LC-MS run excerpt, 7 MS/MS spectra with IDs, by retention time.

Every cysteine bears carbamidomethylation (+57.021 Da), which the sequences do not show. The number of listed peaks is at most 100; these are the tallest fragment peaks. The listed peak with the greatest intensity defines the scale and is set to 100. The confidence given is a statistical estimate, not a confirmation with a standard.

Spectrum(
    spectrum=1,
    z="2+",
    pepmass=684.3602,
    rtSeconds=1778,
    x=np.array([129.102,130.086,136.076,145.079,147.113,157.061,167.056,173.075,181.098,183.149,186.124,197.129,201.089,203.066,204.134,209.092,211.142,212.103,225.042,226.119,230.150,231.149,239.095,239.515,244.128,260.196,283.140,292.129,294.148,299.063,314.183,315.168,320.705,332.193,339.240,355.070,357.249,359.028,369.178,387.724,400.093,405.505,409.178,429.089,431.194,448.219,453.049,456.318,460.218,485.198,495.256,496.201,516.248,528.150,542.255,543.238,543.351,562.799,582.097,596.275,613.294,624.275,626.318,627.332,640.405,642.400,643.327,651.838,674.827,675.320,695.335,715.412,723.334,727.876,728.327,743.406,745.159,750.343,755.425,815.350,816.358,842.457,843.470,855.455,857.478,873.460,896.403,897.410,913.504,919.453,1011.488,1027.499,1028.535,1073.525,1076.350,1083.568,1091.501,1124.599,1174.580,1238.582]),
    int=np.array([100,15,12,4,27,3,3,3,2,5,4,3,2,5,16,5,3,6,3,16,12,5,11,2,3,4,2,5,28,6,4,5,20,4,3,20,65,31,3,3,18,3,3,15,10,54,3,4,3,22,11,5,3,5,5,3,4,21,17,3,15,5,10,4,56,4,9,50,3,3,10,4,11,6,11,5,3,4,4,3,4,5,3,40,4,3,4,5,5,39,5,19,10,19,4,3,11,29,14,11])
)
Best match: DKPNASDPSVPLK
How sure: secure
Not ruled out: none found
What each peak is: 129.102 -> y1-H2O, 130.086 -> y1-NH3, 147.113 -> y1, 226.119 -> b2-H2O, 244.128 -> b2, 260.196 -> y2, 283.140 -> int(PNA), 320.705 -> y6++, 339.240 -> y3-H2O, 357.249 -> y3, 456.318 -> y4, 485.198 -> int(PNASD), 543.351 -> y5, 562.799 -> y11++, 596.275 -> b6-NH3, 613.294 -> b6, 640.405 -> y6, 728.327 -> b7, 755.425 -> y7, 842.457 -> y8, 913.504 -> y9, 1011.488 -> b10, 1091.501 -> b11-NH3, 1124.599 -> y11

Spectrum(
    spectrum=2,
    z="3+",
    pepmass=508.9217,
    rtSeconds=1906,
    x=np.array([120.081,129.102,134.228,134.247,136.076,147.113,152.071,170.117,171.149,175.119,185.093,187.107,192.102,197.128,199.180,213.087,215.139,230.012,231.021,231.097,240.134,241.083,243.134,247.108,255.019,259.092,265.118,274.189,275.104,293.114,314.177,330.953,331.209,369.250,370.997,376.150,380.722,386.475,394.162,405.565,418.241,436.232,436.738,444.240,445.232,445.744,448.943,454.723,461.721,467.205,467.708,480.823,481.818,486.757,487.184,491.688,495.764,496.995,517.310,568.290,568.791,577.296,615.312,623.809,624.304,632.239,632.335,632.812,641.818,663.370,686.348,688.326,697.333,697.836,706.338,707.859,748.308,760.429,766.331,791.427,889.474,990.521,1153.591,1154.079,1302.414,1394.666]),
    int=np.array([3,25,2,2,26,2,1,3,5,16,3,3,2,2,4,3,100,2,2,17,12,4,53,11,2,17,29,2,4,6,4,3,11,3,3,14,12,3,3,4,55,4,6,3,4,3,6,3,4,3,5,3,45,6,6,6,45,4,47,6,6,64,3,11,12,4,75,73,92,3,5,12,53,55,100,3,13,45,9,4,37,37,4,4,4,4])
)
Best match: LEEYTEKKKNQN[Deamidated]
How sure: probable
Not ruled out: LEEYTEKKKNQ[Deamidated]N (outside chance)
Too few site-determining ions to place the modification firmly.
What each peak is (first sequence): 136.076 -> immonium Y, 213.087 -> int(TE-H2O), 215.139 -> a2, 231.097 -> int(TE), 241.083 -> int(EE-H2O), 243.134 -> b2, 247.108 -> int(YT-H2O), 259.092 -> int(EE), 265.118 -> int(YT), 275.104 -> int(EY-H2O), 293.114 -> int(EY), 376.150 -> y3, 380.722 -> y6++, 394.162 -> int(EYT), 436.232 -> y7-H2O++, 486.757 -> y8-H2O++, 495.764 -> y8++, 568.290 -> y9-H2O++, 568.791 -> y9-H2O++ iso1, 577.296 -> y9++, 615.312 -> y5-NH3, 632.335 -> y5, 632.812 -> y10-H2O++, 641.818 -> y10++, 697.333 -> y11-H2O++, 697.836 -> y11-H2O++ iso1, 706.338 -> y11++, 760.429 -> y6, 889.474 -> y7, 990.521 -> y8, 1153.591 -> y9

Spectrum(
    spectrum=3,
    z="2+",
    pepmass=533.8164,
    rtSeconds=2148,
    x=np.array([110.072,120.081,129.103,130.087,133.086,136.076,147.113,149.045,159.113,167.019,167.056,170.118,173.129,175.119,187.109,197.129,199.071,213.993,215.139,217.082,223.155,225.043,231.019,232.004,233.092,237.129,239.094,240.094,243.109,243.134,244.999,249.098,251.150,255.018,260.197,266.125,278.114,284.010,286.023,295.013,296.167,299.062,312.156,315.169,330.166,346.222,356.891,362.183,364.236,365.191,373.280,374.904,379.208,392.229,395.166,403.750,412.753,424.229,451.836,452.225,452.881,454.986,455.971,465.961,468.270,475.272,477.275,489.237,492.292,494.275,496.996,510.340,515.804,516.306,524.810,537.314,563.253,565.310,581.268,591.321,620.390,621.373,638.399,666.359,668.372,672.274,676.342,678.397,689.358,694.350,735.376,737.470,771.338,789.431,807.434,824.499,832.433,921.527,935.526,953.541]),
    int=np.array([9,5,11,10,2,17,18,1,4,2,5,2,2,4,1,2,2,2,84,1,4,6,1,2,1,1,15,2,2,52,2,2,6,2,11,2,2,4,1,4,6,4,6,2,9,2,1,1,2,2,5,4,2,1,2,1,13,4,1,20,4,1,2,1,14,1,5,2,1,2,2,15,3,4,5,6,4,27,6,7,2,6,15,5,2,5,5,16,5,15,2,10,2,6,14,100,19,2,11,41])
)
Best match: IESVQHILK
How sure: secure
Not ruled out: none found
What each peak is: 110.072 -> immonium H, 129.103 -> y1-H2O, 130.087 -> y1-NH3, 147.113 -> y1, 159.113 -> int(SV-CO), 187.109 -> int(SV), 199.071 -> int(ES-H2O), 215.139 -> a2, 217.082 -> int(ES), 223.155 -> int(HI-CO), 243.134 -> b2, 251.150 -> int(HI), 260.197 -> y2, 266.125 -> int(QH), 312.156 -> b3-H2O, 315.169 -> int(SVQ), 330.166 -> b3, 364.236 -> int(HIL), 365.191 -> int(VQH), 373.280 -> y3, 379.208 -> int(QHI), 403.750 -> y7-H2O++, 412.753 -> y7++, 452.225 -> int(SVQH), 468.270 -> y8-H2O++, 477.275 -> y8++, 492.292 -> int(QHIL), 510.340 -> y4, 524.810 -> parent-H2O++, 621.373 -> y5-NH3, 638.399 -> y5, 666.359 -> a6, 676.342 -> b6-H2O, 694.350 -> b6, 737.470 -> y6, 789.431 -> b7-H2O, 807.434 -> b7, 824.499 -> y7, 935.526 -> y8-H2O, 953.541 -> y8

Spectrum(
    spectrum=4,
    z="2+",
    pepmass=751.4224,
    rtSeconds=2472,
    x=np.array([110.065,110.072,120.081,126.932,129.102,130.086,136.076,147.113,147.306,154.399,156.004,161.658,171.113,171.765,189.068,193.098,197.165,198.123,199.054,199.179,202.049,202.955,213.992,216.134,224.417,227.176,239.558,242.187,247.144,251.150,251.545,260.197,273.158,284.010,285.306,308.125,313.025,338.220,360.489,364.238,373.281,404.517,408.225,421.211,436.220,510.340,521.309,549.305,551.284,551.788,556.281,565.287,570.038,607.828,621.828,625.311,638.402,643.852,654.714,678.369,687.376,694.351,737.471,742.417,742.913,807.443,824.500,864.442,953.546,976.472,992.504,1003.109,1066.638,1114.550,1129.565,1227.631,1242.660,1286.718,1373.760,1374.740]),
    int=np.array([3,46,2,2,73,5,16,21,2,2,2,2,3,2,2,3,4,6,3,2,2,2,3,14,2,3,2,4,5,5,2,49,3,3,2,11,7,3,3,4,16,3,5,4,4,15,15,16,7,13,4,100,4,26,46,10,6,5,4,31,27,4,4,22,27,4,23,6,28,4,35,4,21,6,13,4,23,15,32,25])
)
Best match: KSGYIESVQHILK
How sure: secure
Not ruled out: none found
What each peak is: 110.072 -> immonium H, 129.102 -> y1-H2O, 130.086 -> y1-NH3, 136.076 -> immonium Y, 147.113 -> y1, 198.123 -> b2-H2O, 199.179 -> int(IL-CO), 216.134 -> b2, 227.176 -> int(IL), 242.187 -> y2-H2O, 251.150 -> int(HI), 260.197 -> y2, 273.158 -> b3, 308.125 -> int(SGY), 364.238 -> int(HIL), 373.281 -> y3, 408.225 -> a4, 421.211 -> int(SGYI), 436.220 -> b4, 510.340 -> y4, 521.309 -> a5, 549.305 -> b5, 556.281 -> b10-H2O++, 565.287 -> b10++, 621.828 -> b11++, 638.402 -> y5, 643.852 -> y11++, 678.369 -> b12++, 687.376 -> y12++, 737.471 -> y6, 742.417 -> parent-H2O++, 742.913 -> parent-NH3++, 824.500 -> y7, 864.442 -> b8, 953.546 -> y8, 992.504 -> b9, 1066.638 -> y9, 1129.565 -> b10, 1242.660 -> b11, 1286.718 -> y11, 1373.760 -> y12

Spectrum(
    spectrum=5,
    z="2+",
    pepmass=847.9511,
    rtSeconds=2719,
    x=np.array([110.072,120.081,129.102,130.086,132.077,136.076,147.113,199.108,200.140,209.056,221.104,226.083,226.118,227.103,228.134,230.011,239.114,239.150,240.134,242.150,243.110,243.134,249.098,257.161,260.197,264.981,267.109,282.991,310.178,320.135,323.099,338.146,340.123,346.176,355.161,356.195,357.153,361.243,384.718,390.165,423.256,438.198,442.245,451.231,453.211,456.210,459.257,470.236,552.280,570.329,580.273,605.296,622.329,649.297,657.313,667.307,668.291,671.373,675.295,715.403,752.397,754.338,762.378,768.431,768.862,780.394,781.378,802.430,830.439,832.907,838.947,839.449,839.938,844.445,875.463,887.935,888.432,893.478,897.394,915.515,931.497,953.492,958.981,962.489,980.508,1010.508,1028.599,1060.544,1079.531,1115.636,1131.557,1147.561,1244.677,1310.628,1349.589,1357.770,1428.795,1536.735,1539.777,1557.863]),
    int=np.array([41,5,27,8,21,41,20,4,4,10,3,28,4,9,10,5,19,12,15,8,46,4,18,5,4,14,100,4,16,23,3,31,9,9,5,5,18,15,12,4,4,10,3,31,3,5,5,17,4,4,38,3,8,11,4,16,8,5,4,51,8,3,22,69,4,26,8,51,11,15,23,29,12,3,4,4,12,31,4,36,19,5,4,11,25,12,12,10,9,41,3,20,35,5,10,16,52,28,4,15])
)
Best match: HEALESILSPQETLK
How sure: secure
Not ruled out: none found
What each peak is: 110.072 -> immonium H, 129.102 -> y1-H2O, 130.086 -> y1-NH3, 147.113 -> y1, 226.118 -> int(PQ), 239.114 -> a2, 243.134 -> int(LE), 249.098 -> b2-H2O, 260.197 -> y2, 267.109 -> b2, 320.135 -> b3-H2O, 338.146 -> b3, 355.161 -> int(PQE), 361.243 -> y3, 451.231 -> b4, 456.210 -> int(PQET), 552.280 -> a5, 580.273 -> b5, 649.297 -> b6-H2O, 667.307 -> b6, 715.403 -> y6, 752.397 -> a7, 762.378 -> b7-H2O, 780.394 -> b7, 802.430 -> y7, 838.947 -> parent-H2O++, 839.449 -> parent-NH3++, 875.463 -> b8-H2O, 893.478 -> b8, 915.515 -> y8, 962.489 -> b9-H2O, 980.508 -> b9, 1028.599 -> y9, 1115.636 -> y10, 1244.677 -> y11, 1357.770 -> y12, 1428.795 -> y13

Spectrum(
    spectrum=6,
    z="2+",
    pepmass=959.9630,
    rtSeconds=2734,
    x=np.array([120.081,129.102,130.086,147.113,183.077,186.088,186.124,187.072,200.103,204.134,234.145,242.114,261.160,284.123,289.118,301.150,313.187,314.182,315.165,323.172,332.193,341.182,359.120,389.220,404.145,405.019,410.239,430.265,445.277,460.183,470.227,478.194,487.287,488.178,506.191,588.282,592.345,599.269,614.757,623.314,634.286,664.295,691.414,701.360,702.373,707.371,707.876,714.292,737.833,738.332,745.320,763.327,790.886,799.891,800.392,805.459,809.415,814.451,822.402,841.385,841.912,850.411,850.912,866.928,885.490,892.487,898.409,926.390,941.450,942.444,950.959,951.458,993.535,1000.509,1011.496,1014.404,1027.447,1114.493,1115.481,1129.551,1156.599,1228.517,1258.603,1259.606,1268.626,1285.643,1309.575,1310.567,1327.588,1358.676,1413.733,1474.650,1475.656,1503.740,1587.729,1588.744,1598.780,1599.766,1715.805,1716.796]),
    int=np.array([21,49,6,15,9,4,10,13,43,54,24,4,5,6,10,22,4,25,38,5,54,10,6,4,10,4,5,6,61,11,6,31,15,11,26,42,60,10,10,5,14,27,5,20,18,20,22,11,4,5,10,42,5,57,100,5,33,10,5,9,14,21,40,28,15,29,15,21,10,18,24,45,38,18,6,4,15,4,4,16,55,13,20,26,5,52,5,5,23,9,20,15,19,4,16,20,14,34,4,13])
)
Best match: GEDGFKEYTSNVFLQGK
How sure: secure
Not ruled out: none found
What each peak is: 120.081 -> immonium F, 129.102 -> y1-H2O, 130.086 -> y1-NH3, 147.113 -> y1, 186.088 -> int(QG), 186.124 -> y2-H2O, 187.072 -> b2, 204.134 -> y2, 261.160 -> int(FL), 301.150 -> int(SNV), 314.182 -> y3-H2O, 315.165 -> y3-NH3, 332.193 -> y3, 359.120 -> b4, 389.220 -> int(FLQ), 445.277 -> y4, 478.194 -> a5, 488.178 -> b5-H2O, 506.191 -> b5, 592.345 -> y5, 614.757 -> b11++, 634.286 -> b6, 664.295 -> b12++, 691.414 -> y6, 707.371 -> y12++, 707.876 -> y12++ iso1, 737.833 -> b13++, 738.332 -> b13++ iso1, 745.320 -> b7-H2O, 763.327 -> b7, 805.459 -> y7, 809.415 -> y14++, 866.928 -> y15++, 892.487 -> y8, 926.390 -> b8, 950.959 -> parent-H2O++, 951.458 -> parent-NH3++, 993.535 -> y9, 1027.447 -> b9, 1156.599 -> y10, 1228.517 -> b11, 1268.626 -> y11-NH3, 1285.643 -> y11, 1309.575 -> b12-H2O, 1310.567 -> b12-NH3, 1327.588 -> b12, 1413.733 -> y12, 1474.650 -> b13, 1475.656 -> b13 iso1, 1587.729 -> b14, 1588.744 -> b14 iso1, 1715.805 -> b15

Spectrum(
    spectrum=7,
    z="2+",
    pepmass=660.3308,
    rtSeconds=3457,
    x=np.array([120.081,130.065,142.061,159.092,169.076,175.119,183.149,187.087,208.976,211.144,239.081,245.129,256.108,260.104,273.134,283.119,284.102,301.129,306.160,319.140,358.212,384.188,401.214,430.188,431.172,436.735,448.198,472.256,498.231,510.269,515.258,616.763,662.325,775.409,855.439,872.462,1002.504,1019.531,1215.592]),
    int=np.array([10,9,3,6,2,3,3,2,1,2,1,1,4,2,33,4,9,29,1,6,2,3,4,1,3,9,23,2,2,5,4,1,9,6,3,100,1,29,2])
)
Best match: NWFPIFNPER
How sure: secure
Not ruled out: none found
What each peak is: 120.081 -> immonium F, 159.092 -> immonium W, 175.119 -> y1, 183.149 -> int(PI-CO), 211.144 -> int(PI), 245.129 -> int(FP), 273.134 -> a2, 283.119 -> b2-H2O, 284.102 -> b2-NH3, 301.129 -> b2, 358.212 -> int(FPI), 384.188 -> y3-NH3, 401.214 -> y3, 430.188 -> b3-H2O, 431.172 -> b3-NH3, 436.735 -> y7++, 448.198 -> b3, 472.256 -> int(PIFN), 498.231 -> y4-NH3, 510.269 -> y8++, 515.258 -> y4, 662.325 -> y5, 775.409 -> y6, 855.439 -> y7-NH3, 872.462 -> y7, 1002.504 -> y8-NH3, 1019.531 -> y8

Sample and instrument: Sampled organism(s): Homo sapiens. Tandem mass spectra were obtained by HCD.